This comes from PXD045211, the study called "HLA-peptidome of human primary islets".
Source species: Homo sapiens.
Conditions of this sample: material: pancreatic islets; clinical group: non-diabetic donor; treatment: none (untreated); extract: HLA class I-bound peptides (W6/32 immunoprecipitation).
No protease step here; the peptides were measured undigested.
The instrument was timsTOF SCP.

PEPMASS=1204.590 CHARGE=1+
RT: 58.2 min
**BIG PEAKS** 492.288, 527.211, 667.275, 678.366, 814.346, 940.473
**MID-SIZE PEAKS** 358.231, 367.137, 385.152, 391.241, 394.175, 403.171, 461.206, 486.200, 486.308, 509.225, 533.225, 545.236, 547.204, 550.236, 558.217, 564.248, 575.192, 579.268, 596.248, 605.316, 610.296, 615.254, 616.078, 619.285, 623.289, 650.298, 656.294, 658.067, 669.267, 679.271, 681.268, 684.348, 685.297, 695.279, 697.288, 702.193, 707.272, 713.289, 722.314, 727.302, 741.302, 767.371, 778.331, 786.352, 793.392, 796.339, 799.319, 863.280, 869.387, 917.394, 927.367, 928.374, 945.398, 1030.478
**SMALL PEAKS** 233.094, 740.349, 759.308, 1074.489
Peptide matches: {"YTFDWTMLK": "99%"}
Modified residues: none | Bonds covered: 6 of 8 | Observed mass: 1203.583 Da
Fragment assignments: y3+ (391.241) | y4+ (492.288) | y5+ (678.366) | y6+ (793.392) | y7+ (940.473) | b4+ (527.211) | b5+ (713.289) | b6+ (814.346) | b7+ (945.398) | b5-H2O+ (695.279) | b6-H2O+ (796.339) | b7-H2O+ (927.367) | a5+ (685.297) | a6+ (786.352) | a7+ (917.394) | int. TM (233.094) | int. TFDW (550.236)